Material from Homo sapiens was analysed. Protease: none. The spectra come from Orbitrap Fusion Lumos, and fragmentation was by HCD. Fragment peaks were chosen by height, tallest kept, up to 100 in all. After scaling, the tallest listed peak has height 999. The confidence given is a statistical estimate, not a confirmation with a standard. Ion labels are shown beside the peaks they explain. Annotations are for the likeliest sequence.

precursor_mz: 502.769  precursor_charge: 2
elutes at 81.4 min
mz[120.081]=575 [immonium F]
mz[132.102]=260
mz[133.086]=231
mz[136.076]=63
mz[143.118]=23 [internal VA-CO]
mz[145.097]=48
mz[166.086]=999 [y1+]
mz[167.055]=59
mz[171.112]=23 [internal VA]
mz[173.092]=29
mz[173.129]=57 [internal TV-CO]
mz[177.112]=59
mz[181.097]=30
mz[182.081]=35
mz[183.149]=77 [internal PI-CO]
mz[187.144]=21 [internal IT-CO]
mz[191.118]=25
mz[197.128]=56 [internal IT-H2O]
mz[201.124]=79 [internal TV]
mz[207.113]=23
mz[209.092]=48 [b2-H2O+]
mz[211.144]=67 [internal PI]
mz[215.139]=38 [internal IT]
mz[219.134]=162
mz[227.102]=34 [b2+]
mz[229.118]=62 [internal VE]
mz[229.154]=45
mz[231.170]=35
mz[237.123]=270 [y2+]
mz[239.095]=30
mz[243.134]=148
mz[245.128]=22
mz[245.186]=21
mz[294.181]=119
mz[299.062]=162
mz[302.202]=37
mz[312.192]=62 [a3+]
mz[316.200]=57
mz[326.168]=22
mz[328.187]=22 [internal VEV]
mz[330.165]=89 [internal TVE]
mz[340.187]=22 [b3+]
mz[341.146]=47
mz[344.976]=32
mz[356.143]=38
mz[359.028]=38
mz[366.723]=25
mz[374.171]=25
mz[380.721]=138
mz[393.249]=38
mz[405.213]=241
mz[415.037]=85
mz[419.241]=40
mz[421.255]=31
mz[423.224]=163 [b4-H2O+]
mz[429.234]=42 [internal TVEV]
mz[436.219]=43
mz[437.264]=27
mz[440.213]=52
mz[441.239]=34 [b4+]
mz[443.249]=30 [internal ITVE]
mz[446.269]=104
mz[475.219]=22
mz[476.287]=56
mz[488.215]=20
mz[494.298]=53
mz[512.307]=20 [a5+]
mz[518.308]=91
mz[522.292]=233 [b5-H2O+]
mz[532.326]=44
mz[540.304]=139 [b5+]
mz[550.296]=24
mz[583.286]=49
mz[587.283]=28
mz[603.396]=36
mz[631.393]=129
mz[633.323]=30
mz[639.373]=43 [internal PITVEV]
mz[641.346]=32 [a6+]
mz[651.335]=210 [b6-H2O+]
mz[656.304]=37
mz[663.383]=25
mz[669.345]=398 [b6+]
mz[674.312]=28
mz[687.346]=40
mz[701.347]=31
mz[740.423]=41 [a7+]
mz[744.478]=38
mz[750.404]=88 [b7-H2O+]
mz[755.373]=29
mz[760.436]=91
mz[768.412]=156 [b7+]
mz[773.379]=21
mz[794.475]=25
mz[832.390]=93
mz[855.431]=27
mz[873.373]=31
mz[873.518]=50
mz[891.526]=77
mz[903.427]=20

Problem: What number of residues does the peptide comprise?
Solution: It has 9 residues.

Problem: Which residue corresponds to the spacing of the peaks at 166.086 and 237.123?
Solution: With a residue mass of 71.037, alanine (A) matches the gap of 71.037.

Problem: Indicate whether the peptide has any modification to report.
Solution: The answer is no.

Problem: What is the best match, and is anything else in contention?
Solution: EPITVEVAF
Posterior probability: 0.99

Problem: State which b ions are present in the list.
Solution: b2, b3, b4, b5, b6 and b7.

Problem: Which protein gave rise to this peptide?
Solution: Trafficking protein particle complex subunit 8 (TRAPPC8, Q9Y2L5), residues 753 to 761.

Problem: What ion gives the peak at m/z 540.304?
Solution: Peak at m/z 540.304, assigned b5+: the first 5 residues (EPITV), charge 1+.

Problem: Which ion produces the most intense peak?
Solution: Ion: y1+. m/z: 166.086. Corresponds to the last residue (F), charge 1+.